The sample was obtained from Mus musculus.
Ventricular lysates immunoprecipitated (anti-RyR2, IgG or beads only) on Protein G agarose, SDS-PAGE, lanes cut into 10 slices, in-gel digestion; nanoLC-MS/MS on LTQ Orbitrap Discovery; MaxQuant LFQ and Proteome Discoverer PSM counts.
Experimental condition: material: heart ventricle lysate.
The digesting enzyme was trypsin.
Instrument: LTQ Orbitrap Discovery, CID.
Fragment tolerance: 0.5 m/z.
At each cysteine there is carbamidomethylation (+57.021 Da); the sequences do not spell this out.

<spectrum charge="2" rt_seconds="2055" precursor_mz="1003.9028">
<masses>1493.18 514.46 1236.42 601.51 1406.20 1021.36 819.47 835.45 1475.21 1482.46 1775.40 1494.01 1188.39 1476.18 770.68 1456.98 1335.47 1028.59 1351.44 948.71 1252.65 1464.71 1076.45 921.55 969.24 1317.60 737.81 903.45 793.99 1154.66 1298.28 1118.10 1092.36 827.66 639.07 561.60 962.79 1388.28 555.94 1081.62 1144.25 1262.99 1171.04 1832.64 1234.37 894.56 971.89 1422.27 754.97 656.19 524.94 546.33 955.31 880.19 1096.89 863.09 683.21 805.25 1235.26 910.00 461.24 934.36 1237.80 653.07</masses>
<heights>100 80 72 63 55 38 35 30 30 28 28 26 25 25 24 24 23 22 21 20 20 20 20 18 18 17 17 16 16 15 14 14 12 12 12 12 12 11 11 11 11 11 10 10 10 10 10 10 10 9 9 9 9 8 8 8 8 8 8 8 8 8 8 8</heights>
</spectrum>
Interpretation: SNCYMVCAGESM(ox)SPGQGR 0.98
Modifications: oxidation on M12
Monoisotopic mass: 2005.7751 Da
Share of listed intensity explained: 48%
Bond coverage: 11 of 17
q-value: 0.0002
From protein: Ryanodine receptor 2 (Ryr2, E9Q401)
Residues: 1483-1500
Species: Mus musculus
Neutral mass: 2005.791 Da
Order not fixed by the main ion series: S1-N2, C3-Y4, G9-E10, S11-M12, P14-Q16
Ions assigned:
| m/z | ion |
|---|---|
| 514.46 | y5 |
| 524.94 | b4 |
| 601.51 | y6 |
| 639.07 | b5-17 |
| 656.19 | b5 |
| 754.97 | b6 |
| 835.45 | y8 |
| 903.45 | y16^2 |
| 969.24 | b8-17 |
| 1021.36 | y10 |
| 1092.36 | y11 |
| 1234.37 | y12-18 |
| 1235.26 | y12-18 M+1 |
| 1252.65 | y12 |
| 1351.44 | y13 |
| 1388.28 | b12-18 |
| 1406.20 | b12 |
| 1482.46 | y14 |
| 1493.18 | b13 |
| 1494.01 | b13 M+1 |
| 1775.40 | b16 |
| 1832.64 | b17 |